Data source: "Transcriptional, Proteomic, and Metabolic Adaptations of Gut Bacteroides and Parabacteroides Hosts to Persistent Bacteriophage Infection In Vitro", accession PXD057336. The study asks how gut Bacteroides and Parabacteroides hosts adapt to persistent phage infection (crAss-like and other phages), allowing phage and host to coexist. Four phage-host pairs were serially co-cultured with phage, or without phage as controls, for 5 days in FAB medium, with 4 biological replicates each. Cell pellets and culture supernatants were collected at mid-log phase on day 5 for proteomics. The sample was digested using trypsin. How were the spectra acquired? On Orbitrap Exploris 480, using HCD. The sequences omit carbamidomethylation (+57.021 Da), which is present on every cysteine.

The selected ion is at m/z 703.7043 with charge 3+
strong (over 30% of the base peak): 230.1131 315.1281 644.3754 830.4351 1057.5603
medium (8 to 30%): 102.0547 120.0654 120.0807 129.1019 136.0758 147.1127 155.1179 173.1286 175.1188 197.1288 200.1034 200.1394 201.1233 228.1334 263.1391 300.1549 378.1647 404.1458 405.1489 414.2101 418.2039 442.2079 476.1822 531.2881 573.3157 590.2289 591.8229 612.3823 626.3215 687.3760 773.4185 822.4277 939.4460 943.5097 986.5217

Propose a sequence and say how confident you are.
AGADPLTAQNINIGEILNER
Assignment confidence: very high

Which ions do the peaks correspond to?
830.4351 -> y7; 1057.5603 -> y9; 315.1281 -> b4; 644.3754 -> y5; 102.0547 -> imm E; 939.4460 -> b10; 943.5097 -> y8; 531.2881 -> y4; 626.3215 -> b7; 228.1334 -> internal NI; 175.1188 -> y1; 773.4185 -> y6; 200.1034 -> b3; 200.1394 -> internal NI-CO; 418.2039 -> y3; 300.1549 -> internal IGE

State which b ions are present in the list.
b3, b4, b7 and b10.

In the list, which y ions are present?
y1, y3, y4, y5, y6, y7, y8 and y9.

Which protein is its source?
RagB/SusD family nutrient uptake outer membrane protein (DWX27_17400, A0A3E4ILL1, Bacteroides intestinalis), residues 486 to 505.